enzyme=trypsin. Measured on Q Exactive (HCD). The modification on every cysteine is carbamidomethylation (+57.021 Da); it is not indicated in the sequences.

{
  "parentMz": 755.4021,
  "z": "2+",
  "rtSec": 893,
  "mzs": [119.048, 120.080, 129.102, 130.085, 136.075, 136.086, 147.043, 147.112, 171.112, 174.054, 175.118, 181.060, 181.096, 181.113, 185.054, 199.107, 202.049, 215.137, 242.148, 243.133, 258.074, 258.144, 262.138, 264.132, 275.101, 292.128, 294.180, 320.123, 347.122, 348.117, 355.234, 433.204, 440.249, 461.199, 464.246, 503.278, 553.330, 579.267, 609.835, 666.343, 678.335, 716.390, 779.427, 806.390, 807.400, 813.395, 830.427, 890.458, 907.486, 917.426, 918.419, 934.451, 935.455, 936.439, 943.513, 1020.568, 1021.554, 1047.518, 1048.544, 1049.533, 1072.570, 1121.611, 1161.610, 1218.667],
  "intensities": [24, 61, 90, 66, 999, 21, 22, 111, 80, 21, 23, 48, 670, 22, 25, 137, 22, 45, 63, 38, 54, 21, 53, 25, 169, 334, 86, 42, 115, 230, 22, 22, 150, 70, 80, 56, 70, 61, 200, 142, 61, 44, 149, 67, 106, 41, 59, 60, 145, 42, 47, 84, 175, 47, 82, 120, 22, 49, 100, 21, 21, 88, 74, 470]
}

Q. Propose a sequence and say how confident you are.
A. YQPTIQIYNIEK - very strong, 99%

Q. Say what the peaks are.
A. immonium Y = 136.075 | PT-H2O internal = 181.096 | y10+ = 1218.667 | b2+ = 292.128 | y10++ = 609.835 | b2-NH3+ = 275.101 | QPTI internal = 440.249 | y6+ = 779.427 | y7+ = 907.486 | y5+ = 666.343 | PT internal = 199.107 | y8+ = 1020.568 | y1+ = 147.112 | y1-H2O+ = 129.102 | y9+ = 1121.611 | PT-CO internal = 171.112 | PTIQI internal = 553.330 | y1-NH3+ = 130.085 | IQ internal = 242.148 | y7-NH3+ = 890.458 | y4+ = 503.278 | TI internal = 215.137 | PTIQIY internal = 716.390 | IE internal = 243.133 | a2+ = 264.132 | IQI internal = 355.234 | y2-H2O+ = 258.144

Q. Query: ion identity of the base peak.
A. m/z 136.075 is assigned as immonium Y, that is, the immonium ion of tyrosine.

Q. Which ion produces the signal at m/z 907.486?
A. The ion y7+ accounts for m/z 907.486: the last 7 residues (QIYNIEK), charge 1+.

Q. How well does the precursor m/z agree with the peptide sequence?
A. Since the calculated m/z is 755.4010, the error works out to +1.4 ppm.

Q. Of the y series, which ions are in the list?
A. y1, y4, y5, y6, y7, y8, y9 and y10.